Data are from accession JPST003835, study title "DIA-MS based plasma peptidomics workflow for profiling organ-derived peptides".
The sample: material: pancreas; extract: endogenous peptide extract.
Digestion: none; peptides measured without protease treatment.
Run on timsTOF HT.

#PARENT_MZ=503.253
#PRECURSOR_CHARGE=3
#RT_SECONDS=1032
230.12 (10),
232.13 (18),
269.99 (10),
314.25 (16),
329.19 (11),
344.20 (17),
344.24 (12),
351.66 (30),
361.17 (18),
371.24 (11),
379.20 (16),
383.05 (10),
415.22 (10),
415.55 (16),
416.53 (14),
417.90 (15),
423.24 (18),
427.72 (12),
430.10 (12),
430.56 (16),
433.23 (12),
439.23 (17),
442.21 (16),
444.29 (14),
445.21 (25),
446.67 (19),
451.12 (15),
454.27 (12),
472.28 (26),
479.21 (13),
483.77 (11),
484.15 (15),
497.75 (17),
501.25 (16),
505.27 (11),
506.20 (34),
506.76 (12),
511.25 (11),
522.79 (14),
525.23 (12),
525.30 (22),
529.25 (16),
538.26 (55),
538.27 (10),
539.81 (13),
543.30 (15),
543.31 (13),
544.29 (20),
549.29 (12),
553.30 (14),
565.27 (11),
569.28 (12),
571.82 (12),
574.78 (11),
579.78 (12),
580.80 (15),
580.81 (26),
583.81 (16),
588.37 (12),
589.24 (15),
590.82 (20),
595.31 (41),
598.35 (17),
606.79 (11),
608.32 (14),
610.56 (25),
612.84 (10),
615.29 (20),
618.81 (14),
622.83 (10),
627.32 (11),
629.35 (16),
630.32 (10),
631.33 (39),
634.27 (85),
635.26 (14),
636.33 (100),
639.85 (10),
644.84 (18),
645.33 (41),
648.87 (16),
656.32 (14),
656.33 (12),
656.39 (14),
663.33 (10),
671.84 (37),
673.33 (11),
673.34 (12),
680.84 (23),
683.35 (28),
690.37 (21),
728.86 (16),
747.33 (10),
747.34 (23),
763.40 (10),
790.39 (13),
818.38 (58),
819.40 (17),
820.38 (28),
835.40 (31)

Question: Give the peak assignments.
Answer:
433.23  y4
690.37  y6
506.20  b4
634.27  b5
747.34  b6
818.38  b7
538.26  b9(2+)
645.33  b11(2+)
680.84  b12(2+)
415.22  y4-H2O
673.34  y6-NH3
442.21  b4-CH4SO
683.35  b6-CH4SO
529.25  b9-H2O(2+)
636.33  b11-H2O(2+)
671.84  b12-H2O(2+)
790.39  a7
472.28  KELT internal

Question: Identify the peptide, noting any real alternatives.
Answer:
#1 SRM(ox)DQLAKELTAE [secure]

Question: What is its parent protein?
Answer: Chromogranin-A (Chga, P26339), residues 359 to 371.